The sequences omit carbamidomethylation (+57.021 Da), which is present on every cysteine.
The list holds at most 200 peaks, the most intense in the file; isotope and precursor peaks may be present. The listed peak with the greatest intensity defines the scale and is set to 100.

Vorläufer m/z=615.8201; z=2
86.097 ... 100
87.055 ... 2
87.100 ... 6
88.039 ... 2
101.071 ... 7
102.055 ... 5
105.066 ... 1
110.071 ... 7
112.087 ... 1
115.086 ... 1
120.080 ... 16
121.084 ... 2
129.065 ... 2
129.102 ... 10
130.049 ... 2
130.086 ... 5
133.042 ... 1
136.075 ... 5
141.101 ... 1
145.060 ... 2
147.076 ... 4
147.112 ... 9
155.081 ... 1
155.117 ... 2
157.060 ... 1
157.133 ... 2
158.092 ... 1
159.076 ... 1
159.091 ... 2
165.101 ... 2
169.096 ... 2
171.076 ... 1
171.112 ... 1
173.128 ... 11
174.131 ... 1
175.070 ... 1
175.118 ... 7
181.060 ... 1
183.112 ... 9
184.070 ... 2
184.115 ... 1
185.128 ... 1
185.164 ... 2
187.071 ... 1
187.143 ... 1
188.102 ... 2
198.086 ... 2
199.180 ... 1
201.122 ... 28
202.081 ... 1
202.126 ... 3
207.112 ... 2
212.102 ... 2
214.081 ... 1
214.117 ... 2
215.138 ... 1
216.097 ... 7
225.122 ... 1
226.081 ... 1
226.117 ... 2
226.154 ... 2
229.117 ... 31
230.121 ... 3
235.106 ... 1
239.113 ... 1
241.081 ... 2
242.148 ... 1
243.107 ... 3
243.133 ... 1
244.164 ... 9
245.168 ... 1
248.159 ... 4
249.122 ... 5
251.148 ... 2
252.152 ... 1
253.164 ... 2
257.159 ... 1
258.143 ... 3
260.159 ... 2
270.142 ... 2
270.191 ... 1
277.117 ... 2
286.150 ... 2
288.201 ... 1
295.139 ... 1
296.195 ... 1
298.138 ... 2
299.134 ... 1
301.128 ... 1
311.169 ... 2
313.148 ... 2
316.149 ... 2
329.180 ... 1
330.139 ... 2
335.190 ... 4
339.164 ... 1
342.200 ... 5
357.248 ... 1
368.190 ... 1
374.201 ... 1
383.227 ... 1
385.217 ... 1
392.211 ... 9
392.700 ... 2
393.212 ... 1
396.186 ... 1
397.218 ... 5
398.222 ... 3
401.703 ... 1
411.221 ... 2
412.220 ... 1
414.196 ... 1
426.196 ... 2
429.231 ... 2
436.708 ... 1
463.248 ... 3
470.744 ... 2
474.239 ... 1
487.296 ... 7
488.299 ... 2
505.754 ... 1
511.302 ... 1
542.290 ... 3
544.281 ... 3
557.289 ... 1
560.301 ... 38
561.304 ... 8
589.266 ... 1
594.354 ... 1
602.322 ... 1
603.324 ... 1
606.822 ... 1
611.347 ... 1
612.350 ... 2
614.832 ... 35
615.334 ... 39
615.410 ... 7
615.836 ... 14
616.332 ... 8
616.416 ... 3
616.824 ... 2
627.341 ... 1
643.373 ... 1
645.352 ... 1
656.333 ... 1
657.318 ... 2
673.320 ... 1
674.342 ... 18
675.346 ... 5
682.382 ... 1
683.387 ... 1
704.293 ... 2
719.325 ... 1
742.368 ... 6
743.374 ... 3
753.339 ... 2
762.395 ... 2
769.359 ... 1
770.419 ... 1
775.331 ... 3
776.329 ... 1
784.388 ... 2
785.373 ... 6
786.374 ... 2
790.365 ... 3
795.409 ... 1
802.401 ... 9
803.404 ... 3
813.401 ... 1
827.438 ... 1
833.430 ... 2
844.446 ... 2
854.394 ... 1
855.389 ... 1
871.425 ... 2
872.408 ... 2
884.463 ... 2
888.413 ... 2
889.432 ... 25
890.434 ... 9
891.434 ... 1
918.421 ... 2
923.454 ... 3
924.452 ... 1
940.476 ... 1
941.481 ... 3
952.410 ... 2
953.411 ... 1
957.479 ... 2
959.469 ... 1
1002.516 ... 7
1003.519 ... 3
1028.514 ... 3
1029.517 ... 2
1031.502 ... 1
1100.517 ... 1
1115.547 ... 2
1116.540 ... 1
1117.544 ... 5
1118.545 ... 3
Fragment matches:
86.10  Imm-L/I
229.12  b2
201.12  a2
889.43  y7
674.34  y5
890.43  y7 iso1
802.40  y6
175.12  y1
1002.52  y8
101.07  Imm-Q
216.10  internal SQ
785.37  y6-NH3
87.10  Imm-L/I iso1
342.20  b3
675.35  y5 iso1
102.06  Imm-E
1003.52  y8 iso1
202.13  a2 iso1
230.12  b2 iso1
803.40  y6 iso1
411.22  b4-H2O
311.17  internal LSQ-H2O
871.43  y7-H2O
198.09  internal SQ-H2O
429.23  b4
786.37  y6-NH3 iso1
872.41  y7-NH3
188.10  internal SQ-CO
784.39  y6-H2O
392.70  y6-H2O++
657.32  y5-NH3
286.15  y2-NH3
112.09  Imm-R-NH3
215.14  internal EL-CO
656.33  y5-H2O
329.18  internal LSQ
401.70  y6++
891.43  y7 iso2
242.15  internal LQ
158.09  y1-NH3
225.12  internal EL-H2O
557.29  b5
243.13  internal EL
436.71  y7-NH3++
412.22  b4-H2O iso1
Likeliest peptide: VELSQEELQR, probability 99%
Formula: C51H87N15O20 | Calculated mass: 1229.6252 Da | Share of listed intensity explained: 40% | Bonds covered: 5 of 9 | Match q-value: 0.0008 | Protein: Periodic tryptophan protein 1 homolog (PWP1, A0A671UJ54) | Species: Sparus aurata | Observed mass: 1229.626 Da | Order taken from the database: V1-E2, E6-Q9

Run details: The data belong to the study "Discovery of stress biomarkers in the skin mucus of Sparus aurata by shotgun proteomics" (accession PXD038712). The sample derives from Sparus aurata. Sample details: material: skin mucus; treatment: hypoxia. Protease: trypsin. Measurements were performed with Q Exactive as the instrument.